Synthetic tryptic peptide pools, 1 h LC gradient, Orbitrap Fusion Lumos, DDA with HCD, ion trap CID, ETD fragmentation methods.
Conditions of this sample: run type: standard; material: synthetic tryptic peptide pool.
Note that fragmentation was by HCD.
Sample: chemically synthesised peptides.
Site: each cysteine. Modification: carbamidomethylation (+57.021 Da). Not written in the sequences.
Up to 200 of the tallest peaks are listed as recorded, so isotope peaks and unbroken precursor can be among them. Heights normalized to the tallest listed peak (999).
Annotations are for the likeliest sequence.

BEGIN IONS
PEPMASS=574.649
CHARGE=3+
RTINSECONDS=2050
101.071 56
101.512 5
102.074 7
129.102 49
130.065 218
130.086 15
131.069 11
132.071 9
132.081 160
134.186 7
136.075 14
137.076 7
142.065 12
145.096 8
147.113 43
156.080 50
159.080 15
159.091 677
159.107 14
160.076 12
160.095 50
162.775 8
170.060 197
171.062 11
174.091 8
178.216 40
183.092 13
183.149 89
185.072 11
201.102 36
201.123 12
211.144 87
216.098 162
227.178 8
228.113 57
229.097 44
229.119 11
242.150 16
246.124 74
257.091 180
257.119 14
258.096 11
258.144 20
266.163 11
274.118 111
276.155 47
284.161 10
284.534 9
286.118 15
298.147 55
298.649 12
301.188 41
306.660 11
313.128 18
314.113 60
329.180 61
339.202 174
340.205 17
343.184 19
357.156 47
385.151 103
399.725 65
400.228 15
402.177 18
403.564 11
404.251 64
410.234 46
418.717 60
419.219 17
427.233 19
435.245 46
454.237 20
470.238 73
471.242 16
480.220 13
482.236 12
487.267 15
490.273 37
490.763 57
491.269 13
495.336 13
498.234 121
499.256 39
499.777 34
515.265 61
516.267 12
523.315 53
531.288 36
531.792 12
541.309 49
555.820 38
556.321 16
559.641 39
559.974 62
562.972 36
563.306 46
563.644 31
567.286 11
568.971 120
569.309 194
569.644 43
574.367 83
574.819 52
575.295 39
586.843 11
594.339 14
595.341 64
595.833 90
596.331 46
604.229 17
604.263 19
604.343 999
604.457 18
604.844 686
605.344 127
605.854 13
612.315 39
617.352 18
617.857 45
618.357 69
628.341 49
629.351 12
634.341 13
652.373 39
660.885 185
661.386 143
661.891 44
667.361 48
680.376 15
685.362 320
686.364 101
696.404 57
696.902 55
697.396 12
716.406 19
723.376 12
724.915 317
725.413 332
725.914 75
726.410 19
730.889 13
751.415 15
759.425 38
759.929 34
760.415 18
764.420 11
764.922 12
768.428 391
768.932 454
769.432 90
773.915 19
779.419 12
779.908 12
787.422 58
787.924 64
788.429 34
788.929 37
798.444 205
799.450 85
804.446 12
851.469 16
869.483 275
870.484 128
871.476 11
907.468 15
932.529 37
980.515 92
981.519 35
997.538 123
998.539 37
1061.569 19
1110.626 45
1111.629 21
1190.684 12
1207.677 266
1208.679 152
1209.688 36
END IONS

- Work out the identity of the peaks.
  Q immonium 101.071
Q immonium M+1 102.074
y1-H2O 129.102
y1-NH3 130.086
y1 147.113
W immonium 159.091
W immonium M+1 160.095
int LP-CO 183.149
int LP 211.144
int SGA 216.098
int LQ 242.150
a2 246.124
y2-H2O 258.144
int HK 266.163
b2 274.118
y2 276.155
b3-H2O 313.128
int SGAL 329.180
int PLQ 339.202
int PLQ M+1 340.205
y6 2+ 343.184
y7 2+ 399.725
y7 2+ M+1 400.228
b4 402.177
y3 404.251
int PLQA 410.234
y8 2+ 435.245
int SHKE 482.236
a5 487.267
y9-H2O 2+ 490.273
y9-NH3 2+ 490.763
y9-NH3 2+ M+1 491.269
b5 515.265
b5 M+1 516.267
int PLQAL 523.315
y4 541.309
y10 2+ 555.820
y10 2+ M+1 556.321
precursor-NH3 3+ 568.971
precursor-NH3 3+ M+1 569.309
precursor-NH3 3+ M+2 569.644
y11-H2O 2+ 595.341
y11-NH3 2+ 595.833
y11-NH3 2+ M+1 596.331
y11 2+ 604.343
y11 2+ M+1 604.844
y11 2+ M+2 605.344
y11 2+ M+3 605.854
b6 612.315
y5 628.341
y5 M+1 629.351
y12-NH3 2+ 652.373
y12 2+ 660.885
y12 2+ M+1 661.386
y12 2+ M+2 661.891
y6 685.362
y6 M+1 686.364
y13 2+ 696.404
y13 2+ M+1 696.902
y13 2+ M+2 697.396
y14-NH3 2+ 716.406
y14 2+ 724.915
y14 2+ M+1 725.413
y14 2+ M+2 725.914
y14 2+ M+3 726.410
y15-H2O 2+ 759.425
y15-H2O 2+ M+1 759.929
y15 2+ 768.428
y15 2+ M+1 768.932
y15 2+ M+2 769.432
b15-H2O 2+ 779.419
b15-NH3 2+ 779.908
y7 798.444
y7 M+1 799.450
y8-H2O 851.469
y8 869.483
y8 M+1 870.484
y8 M+2 871.476
b9-NH3 907.468
y9-NH3 980.515
y9-NH3 M+1 981.519
y9 997.538
y9 M+1 998.539
y10 1110.626
y10 M+1 1111.629
y11 1207.677
y11 M+1 1208.679
y11 M+2 1209.688

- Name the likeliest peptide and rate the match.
  WSGALPLQALGSHKEK
How sure: 99%